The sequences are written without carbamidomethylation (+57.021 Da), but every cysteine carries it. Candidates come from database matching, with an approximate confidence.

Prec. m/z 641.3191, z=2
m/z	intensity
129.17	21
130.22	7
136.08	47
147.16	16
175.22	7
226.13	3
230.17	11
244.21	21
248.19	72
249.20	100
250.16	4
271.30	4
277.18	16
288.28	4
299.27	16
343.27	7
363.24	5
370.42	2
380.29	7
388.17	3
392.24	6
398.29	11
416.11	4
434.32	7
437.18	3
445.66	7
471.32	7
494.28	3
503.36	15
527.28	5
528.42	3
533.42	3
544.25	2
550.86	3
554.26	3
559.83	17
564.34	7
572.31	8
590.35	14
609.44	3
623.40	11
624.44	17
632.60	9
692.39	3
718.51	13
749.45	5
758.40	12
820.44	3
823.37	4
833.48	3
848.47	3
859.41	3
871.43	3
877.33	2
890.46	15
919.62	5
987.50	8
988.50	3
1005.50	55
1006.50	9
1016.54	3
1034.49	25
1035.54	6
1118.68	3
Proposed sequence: YIDGDKGVADTK [99%]
Theoretical neutral mass: 1280.6248 Da; Intensity explained: 67%; Bonds covered: 11 of 11; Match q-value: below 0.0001; Precursor neutral mass: 1280.624 Da; Order not shown by the fragments: none
Ions assigned: y1 = 147.16, y2 = 248.19, y3 = 363.24, y4 = 434.32, y5 = 533.42, y6 = 590.35, y7 = 718.51, y8 = 833.48, y9 = 890.46, y10 = 1005.50, y10^2+ = 503.36, y11 = 1118.68, y11^2+ = 559.83, b2 = 277.18, b3 = 392.24, b5 = 564.34, b6 = 692.39, b7 = 749.45, b8 = 848.47, b9 = 919.62, b10 = 1034.49, y1-H2O = 129.17, y2-H2O = 230.17, y6-H2O = 572.31, y10-H2O = 987.50, b10-H2O = 1016.54, a2 = 249.20, a8 = 820.44, prec-H2O^2+ = 632.60, y10 13C = 1006.50, b10 13C = 1035.54

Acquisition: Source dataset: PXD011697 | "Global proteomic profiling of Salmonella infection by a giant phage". For digestion, trypsin was used. Source instrument: Orbitrap Fusion Lumos. MS2 resolution: low (0.5 m/z tolerance).